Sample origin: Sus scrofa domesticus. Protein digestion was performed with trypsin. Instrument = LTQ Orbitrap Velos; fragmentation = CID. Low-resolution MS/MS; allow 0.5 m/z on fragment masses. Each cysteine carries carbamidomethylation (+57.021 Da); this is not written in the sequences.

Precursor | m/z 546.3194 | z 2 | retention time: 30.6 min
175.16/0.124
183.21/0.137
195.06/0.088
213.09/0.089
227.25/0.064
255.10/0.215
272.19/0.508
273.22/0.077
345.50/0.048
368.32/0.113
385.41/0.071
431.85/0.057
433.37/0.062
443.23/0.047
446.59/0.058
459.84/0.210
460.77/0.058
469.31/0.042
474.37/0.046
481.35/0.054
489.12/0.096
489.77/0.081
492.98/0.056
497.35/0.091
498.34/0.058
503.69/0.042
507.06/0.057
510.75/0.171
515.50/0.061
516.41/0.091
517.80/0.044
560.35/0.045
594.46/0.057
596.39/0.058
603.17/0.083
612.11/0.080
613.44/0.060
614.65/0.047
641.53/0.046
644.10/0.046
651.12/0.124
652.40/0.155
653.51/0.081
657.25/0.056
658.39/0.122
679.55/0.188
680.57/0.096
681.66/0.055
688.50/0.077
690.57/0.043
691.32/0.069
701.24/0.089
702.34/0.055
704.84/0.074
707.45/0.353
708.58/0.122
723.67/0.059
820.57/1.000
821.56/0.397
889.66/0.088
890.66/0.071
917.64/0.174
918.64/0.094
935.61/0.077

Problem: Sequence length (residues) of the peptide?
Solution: Its length is 10 residues.

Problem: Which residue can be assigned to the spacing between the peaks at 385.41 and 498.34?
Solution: The step is 112.93; leucine or isoleucine (L/I) has residue mass 113.08 and matches it.

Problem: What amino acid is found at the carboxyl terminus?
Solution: Arginine, symbol R.

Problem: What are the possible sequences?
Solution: RDPAGPLPLR, probability 99%

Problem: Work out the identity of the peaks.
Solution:
y(1)	175.16
b(2)-NH3	255.10
b(2)	272.19
y(3)-NH3	368.32
y(3)	385.41
a(5)	469.31
y(4)-NH3	481.35
b(5)	497.35
y(4)	498.34
b(6)	594.46
y(6)	652.40
y(6) iso1	653.51
b(7)	707.45
b(7) iso1	708.58
y(8)	820.57
y(8) iso1	821.56
b(9)	917.64
b(9) iso1	918.64
y(9)	935.61

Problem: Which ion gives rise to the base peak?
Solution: The ion y(8) gives the peak at m/z 820.57; it corresponds to the last 8 residues (PAGPLPLR), charge 1+.